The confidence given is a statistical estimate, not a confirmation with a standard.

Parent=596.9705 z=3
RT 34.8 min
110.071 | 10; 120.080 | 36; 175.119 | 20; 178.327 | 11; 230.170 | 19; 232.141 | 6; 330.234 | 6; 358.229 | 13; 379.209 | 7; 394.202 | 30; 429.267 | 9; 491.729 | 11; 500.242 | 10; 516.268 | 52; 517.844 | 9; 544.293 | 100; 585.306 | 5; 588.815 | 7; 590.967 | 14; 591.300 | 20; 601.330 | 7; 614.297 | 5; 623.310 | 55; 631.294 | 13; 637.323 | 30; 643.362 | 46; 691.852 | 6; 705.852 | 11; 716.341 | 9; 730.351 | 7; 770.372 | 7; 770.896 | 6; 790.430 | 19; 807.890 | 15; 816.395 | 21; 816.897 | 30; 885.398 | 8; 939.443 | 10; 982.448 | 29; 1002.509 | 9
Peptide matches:
- (tmt)-QADVFPDRDHFGR [very strong]
Modified residues: a TMT 6/10/11-plex tag on the N-terminus | Intensity explained: 83% | Bonds covered: 11 of 12 | Species: Homo sapiens | Neutral mass: 1787.890 Da | Residues whose order the peaks leave open: P6-D7
Labelled peaks: 175.12 -> y1 | 232.14 -> y2 | 379.21 -> y3 | 516.27 -> y4 | 631.29 -> y5 | 394.20 -> y6^2 | 500.24 -> y8^2 | 623.31 -> y10^2 | 716.34 -> y12^2 | 358.23 -> b1 | 429.27 -> b2 | 544.29 -> b3 | 643.36 -> b4 | 790.43 -> b5 | 1002.51 -> b7 | 637.32 -> b9^2 | 705.85 -> b10^2 | 807.89 -> b12^2 | 770.37 -> y6-NH3 | 885.40 -> y7-NH3 | 982.45 -> y8-NH3 | 491.73 -> y8-NH3^2 | 330.23 -> a1 | 590.97 -> precursor-H2O^3 | 591.30 -> precursor-NH3^3 | 110.07 -> imm. H | 120.08 -> imm. F | 230.17 -> whole tag

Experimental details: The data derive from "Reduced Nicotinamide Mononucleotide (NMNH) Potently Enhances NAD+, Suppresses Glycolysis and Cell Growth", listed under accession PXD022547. Sample source (organism): Homo sapiens. Experimental condition: material: cultured cells. The enzyme used for digestion was trypsin. Peptides were fragmented with HCD and the spectra were recorded on Orbitrap Fusion Lumos.